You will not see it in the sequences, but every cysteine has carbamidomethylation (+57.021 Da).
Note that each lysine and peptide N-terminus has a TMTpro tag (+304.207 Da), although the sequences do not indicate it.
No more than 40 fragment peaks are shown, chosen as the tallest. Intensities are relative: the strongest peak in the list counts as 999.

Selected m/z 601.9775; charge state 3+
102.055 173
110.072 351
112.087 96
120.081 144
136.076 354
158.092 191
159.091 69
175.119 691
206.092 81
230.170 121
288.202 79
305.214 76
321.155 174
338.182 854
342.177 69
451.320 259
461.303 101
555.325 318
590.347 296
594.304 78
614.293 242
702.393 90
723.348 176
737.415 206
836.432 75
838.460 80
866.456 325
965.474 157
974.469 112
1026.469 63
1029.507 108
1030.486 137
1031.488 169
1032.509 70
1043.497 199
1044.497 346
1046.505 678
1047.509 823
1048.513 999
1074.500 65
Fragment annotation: 175.119 = y1 +R, 555.325 = y5, 702.393 = y6 +F, 594.304 = b3 +SSD, 723.348 = b4 +E, 836.432 = b5 +I, 965.474 = b6 +E, 158.092 = y1-NH3, 342.177 = y3-NH3, 102.055 = E immonium, 110.072 = H immonium, 112.087 = R-NH3 immonium, 120.081 = F immonium, 305.214 = cleaved tag
Matches:
  SSDEIEHFPVPSR 0.99
PTMs: only the fixed ones; Formula: C73[13C]7H123N19[15N]2O26; Monoisotopic mass: 1802.9124 Da; Precursor error: -0.9 ppm; Explained intensity: 28%; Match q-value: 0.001; Order taken from the database: S1-D3, P9-S12

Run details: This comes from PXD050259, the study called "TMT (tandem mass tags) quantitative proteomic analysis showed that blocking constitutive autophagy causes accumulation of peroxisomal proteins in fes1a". Material from Arabidopsis thaliana was analysed. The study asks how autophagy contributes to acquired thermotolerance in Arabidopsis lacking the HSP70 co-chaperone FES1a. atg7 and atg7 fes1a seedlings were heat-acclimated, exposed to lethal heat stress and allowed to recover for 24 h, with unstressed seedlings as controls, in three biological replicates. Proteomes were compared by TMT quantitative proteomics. Experimental condition: material: seedlings; medium: MS solid medium. Cleaved with trypsin. Precursors were fragmented using HCD; instrument: Q Exactive HF.